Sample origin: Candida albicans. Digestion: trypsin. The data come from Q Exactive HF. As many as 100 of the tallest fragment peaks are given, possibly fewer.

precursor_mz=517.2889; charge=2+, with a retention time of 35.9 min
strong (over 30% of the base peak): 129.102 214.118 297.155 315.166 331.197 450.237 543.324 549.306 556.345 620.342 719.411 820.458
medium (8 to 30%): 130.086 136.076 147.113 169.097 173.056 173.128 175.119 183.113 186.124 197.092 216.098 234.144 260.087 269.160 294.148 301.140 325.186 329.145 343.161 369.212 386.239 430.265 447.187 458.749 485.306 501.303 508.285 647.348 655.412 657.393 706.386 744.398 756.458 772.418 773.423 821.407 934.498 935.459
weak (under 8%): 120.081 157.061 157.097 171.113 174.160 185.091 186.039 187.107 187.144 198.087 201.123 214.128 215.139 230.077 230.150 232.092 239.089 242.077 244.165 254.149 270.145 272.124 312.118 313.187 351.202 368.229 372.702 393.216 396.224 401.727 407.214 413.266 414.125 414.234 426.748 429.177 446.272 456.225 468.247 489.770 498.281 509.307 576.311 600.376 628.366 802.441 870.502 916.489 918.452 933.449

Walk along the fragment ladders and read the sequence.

Neutral precursor mass: 1032.563 Da, from m/z 517.2889 at charge 2+.

The y series goes from the C-terminus, and its starting value is water plus a proton (19.018):
y1 147.113: +128.095 = K
y2 294.148: +147.035 = M(+15.99)
y3 393.216: +99.068 = V
y4 450.237: +57.021 = G
y5 549.306: +99.069 = V
y6 620.342: +71.036 = A
y7 719.411: +99.069 = V
y8 820.458: +101.047 = T
y9 934.498: +114.040 = N
Step from the last y ion to MH+: 99.07 = V

The b series goes from the N-terminus, and its starting value is a proton (1.007):
b2 214.118: +213.111 = a gap (could be G + R, or N + V, in either order)
b3 315.166: +101.048 = T
b4 414.234: +99.068 = V

Peptide: VNTVAVGVM(+15.99)K | calculated mass: 1032.564 Da.

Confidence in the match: 99%
Interpreted peaks: y1 +K 147.11, y2 +M(+15.99) 294.15, y3 +V 393.22, y4 +G 450.24, y5 +V 549.31, y6 +A 620.34, y7 +V 719.41, y8 +T 820.46, y9 +N 934.50, b2 +VN 214.12, b3 +T 315.17, b4 +V 414.23, y1-H2O 129.10, y1-NH3 130.09, y2-CH4SO 230.15, y5-CH4SO 485.31, y6-CH4SO 556.35, y7-CH4SO 655.41, y8-CH4SO 756.46, y8-H2O 802.44, y8-H2O++ 401.73, y9-CH4SO 870.50, y9-H2O 916.49, y9-H2O++ 458.75, b2-NH3 197.09, b3-H2O 297.16, b4-H2O 396.22, b5-NH3 468.25, a2 186.12, a4 386.24, parent-H2O++ 508.29